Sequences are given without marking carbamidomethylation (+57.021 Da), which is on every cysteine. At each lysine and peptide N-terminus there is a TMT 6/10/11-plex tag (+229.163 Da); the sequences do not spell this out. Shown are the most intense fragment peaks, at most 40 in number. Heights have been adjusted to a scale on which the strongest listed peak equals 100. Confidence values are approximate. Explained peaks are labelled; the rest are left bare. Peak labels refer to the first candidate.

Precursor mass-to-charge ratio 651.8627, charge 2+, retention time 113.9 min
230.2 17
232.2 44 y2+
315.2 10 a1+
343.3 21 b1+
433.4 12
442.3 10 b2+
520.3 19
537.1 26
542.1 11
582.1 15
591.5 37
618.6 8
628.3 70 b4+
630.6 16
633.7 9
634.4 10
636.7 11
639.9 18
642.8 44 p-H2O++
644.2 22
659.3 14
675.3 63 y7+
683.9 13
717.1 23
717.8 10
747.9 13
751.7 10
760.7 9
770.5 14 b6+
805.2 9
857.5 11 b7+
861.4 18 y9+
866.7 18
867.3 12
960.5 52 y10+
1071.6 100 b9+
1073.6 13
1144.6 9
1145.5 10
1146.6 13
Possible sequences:
* IVADAASVDGR - high, 99%
Modifications: only the fixed ones
Mass error: -2.6 ppm
Explained intensity: 53%
Protein's organism: Rattus norvegicus

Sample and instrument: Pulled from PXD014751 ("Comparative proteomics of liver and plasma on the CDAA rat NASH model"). The analysed material came from Rattus norvegicus. Sample details: strain: Han Wistar (RjHan:WI); time: 12 weeks on diet; diet: CDAA and CSAA animals mixed in one TMT plex. For digestion, trypsin was used. Spectra were acquired by CID fragmentation; the instrument was Orbitrap Fusion Lumos. Fragment tolerance: 0.5 m/z.